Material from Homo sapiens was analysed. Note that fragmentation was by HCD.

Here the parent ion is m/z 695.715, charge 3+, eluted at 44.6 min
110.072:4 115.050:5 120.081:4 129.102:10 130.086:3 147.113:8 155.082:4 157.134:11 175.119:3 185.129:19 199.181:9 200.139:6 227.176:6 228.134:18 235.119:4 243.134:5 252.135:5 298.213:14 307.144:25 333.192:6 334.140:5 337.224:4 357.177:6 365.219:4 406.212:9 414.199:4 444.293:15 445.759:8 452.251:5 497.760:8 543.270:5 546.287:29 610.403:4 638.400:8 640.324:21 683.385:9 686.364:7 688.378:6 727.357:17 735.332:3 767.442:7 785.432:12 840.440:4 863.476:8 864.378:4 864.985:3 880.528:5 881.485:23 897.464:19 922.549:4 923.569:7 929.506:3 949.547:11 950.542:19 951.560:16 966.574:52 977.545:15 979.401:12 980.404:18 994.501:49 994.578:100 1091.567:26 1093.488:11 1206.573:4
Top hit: [Carbamyl]-ALEGLRPTIPPGISPHVC[Carbamidomethyl]K (prob. 0.99)
Molecular formula: C92H153N27O26S; Calculated monoisotopic mass: 2084.1201 Da; Matched intensity: 61%; Bonds covered: 16 of 18; Protein match: Scaffold protein ILK (ILK, Q13418); Position in protein: 405-423
Assigned peaks:
Imm-H	110.072
b1	115.050
y1-H2O	129.102
y1-NH3	130.086
y1	147.113
int PG	155.082
a2	200.139
b2	228.134
int PH	235.119
int LE	243.134
int PPG	252.135
y2	307.144
b6-H2O++	333.192
b3	357.177
int IPPG	365.219
y3	406.212
b4	414.199
int PPGIS	452.251
y9++	497.760
y4	543.270
y10++	546.287
y5	640.324
b6	683.385
y6	727.357
y7	840.440
b8-H2O	863.476
y16++	864.985
b8	881.485
y8	897.464
y17++	929.506
a9	966.574
b9-NH3	977.545
b9	994.578
y10	1091.567